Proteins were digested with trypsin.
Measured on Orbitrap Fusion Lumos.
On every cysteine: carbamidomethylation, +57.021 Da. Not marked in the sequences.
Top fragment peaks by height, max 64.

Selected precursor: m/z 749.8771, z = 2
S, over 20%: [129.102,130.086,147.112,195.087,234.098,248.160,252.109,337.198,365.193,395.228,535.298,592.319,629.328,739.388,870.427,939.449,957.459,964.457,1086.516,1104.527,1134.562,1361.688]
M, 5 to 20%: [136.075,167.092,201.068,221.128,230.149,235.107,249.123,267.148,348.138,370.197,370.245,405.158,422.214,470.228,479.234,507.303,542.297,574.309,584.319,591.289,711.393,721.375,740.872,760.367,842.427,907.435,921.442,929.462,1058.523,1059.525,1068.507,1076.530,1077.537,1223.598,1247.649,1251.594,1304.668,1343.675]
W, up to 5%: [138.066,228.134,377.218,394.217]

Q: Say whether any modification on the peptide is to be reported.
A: No.

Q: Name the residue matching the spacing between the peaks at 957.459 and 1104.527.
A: A difference of 147.068 is observed; it matches phenylalanine (F), residue mass 147.068.

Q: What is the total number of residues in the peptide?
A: 14 residues in total.

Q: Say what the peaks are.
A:
147.112 y1 +K
248.160 y2 +T
395.228 y3 +F
542.297 y4 +F
629.328 y5 +S
760.367 y6 +M
907.435 y7 +F
964.457 y8 +G
1077.537 y9 +L
1134.562 y10 +G
1247.649 y11 +L
1304.668 y12 +G
1361.688 y13 +G
195.087 b2 +HG
252.109 b3 +G
365.193 b4 +L
422.214 b5 +G
535.298 b6 +L
592.319 b7 +G
739.388 b8 +F
370.197 b8(2+)
870.427 b9 +M
957.459 b10 +S
479.234 b10(2+)
1104.527 b11 +F
1251.594 b12 +F
129.102 y1-18
130.086 y1-17
230.149 y2-18
377.218 y3-18
1059.525 y9-18
1343.675 y13-18
234.098 b3-18
574.309 b7-18
721.375 b8-18
939.449 b10-18
470.228 b10-18(2+)
1086.516 b11-18
167.092 a2
337.198 a4
394.217 a5
507.303 a6
711.393 a8
842.427 a9
929.462 a10
1076.530 a11
1223.598 a12
740.872 prec-18(2+)
221.128 internal FT-28
228.134 internal GGL
235.107 internal SF
249.123 internal FT

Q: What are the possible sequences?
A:
  HGGLGLGFMSFFTK - almost certain, 99%